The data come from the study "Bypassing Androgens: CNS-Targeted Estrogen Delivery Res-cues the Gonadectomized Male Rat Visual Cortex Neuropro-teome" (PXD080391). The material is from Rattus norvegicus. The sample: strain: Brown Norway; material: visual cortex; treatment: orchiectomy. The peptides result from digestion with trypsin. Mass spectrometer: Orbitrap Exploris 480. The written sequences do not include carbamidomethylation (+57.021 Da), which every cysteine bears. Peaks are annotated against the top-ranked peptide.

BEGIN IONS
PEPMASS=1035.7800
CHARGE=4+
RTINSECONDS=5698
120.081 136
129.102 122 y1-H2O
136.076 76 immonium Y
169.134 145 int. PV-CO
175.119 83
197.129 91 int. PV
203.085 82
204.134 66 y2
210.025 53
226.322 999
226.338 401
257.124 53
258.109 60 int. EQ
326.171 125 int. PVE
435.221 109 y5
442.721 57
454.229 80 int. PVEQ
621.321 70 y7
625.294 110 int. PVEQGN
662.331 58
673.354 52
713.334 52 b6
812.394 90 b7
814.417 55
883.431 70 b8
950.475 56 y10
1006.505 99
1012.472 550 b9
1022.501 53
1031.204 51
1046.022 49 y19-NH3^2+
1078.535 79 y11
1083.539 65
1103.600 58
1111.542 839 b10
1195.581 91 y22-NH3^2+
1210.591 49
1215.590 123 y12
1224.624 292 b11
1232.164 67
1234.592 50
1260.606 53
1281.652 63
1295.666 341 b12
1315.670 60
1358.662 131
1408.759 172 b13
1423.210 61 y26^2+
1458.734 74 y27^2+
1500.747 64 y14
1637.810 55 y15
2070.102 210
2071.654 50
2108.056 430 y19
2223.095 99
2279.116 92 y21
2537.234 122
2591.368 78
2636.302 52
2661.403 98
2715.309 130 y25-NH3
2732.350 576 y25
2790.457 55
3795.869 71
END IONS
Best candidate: SVHPYEVAEVIALPVEQGNPPYLHWVHQVTESVSGSGK
How sure: 0.90
Modified residues: none; Precursor mass error: +3.8 ppm; Share of listed intensity explained: 59%; Cleavages seen: 18 of 37; From protein: Protein CutA (Cuta, Q6MGD0); Location: 137-174; Species: Rattus norvegicus; Observed mass: 4139.091 Da; Residues the ladder does not order: S1-E6, P14-Q17, G18-N19, P20-L23, W25-V26, V29-E31, S32-V33, S34-S36, G37-K38